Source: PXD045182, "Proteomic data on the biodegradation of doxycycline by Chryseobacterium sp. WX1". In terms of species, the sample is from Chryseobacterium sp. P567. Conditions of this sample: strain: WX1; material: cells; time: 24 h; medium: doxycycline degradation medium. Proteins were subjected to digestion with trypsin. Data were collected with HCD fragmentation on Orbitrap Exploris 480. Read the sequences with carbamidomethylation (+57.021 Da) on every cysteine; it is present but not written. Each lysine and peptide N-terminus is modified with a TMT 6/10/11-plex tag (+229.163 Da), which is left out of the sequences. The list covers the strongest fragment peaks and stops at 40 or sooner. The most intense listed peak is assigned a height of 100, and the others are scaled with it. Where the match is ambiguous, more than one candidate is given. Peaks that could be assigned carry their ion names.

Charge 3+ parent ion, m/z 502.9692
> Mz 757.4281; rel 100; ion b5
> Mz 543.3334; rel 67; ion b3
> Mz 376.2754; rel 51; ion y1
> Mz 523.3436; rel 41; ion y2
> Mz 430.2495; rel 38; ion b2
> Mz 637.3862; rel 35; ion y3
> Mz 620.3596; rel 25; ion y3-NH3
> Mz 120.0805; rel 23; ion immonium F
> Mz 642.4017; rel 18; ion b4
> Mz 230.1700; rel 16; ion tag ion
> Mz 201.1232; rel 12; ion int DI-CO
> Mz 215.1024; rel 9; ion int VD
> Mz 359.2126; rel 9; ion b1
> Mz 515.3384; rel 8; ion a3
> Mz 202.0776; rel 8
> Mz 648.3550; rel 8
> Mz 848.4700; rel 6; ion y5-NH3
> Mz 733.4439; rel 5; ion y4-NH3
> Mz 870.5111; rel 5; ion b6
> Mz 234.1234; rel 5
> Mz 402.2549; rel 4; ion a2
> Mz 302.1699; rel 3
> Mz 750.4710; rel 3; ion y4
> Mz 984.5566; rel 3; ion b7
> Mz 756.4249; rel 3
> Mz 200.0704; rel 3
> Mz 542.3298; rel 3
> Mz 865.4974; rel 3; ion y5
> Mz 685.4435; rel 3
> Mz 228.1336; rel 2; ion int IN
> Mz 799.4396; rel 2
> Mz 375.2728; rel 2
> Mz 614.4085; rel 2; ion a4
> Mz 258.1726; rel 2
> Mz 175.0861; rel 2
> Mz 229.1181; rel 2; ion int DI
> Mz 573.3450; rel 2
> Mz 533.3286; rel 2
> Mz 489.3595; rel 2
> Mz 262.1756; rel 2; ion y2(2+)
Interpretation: EAIVDINFK - secure, 99%
PTMs: only the fixed ones | Chemical formula: C64[13C]8H117N13[15N]2O19 | Theoretical neutral mass: 1505.8859 Da | Mass error: -0.1 ppm | Bond coverage: 8 of 8